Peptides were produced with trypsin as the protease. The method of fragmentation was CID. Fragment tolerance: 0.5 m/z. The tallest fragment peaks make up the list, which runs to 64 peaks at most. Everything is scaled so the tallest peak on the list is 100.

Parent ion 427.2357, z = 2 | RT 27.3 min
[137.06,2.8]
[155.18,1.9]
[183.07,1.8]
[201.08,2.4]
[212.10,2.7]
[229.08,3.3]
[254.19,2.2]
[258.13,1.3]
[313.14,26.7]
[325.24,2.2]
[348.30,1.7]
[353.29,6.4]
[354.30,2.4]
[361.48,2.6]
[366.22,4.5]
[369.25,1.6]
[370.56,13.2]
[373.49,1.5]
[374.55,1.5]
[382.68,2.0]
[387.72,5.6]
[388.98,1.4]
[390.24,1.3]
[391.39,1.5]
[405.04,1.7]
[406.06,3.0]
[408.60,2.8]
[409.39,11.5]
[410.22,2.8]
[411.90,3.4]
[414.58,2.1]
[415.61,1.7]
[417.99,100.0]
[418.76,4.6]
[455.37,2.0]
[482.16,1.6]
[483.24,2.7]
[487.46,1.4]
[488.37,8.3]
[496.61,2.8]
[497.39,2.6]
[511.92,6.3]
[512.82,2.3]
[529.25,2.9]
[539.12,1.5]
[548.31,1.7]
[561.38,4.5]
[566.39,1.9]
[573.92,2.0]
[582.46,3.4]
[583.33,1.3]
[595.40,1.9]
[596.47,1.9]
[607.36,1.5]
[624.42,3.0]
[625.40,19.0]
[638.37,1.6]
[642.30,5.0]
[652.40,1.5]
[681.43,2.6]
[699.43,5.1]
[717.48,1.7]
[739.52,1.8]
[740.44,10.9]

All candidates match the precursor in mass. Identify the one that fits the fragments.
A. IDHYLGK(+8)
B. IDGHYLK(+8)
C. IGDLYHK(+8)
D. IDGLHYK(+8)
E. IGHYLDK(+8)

A. Per candidate, the matched b and y ions number 13 for A, 8 for B, 5 for C, 8 for D and 4 for E.

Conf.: very strong, 99%
Fragment ions: 325.24 y3 +LGK(+8), 488.37 y4 +Y, 625.40 y5 +H, 313.14 y5++, 740.44 y6 +D, 370.56 y6++, 229.08 b2 +ID, 366.22 b3 +H, 529.25 b4 +Y, 642.30 b5 +L, 699.43 b6 +G, 137.06 y1-H2O, 624.42 b5-H2O, 681.43 b6-H2O, 201.08 a2, 417.99 p-H2O++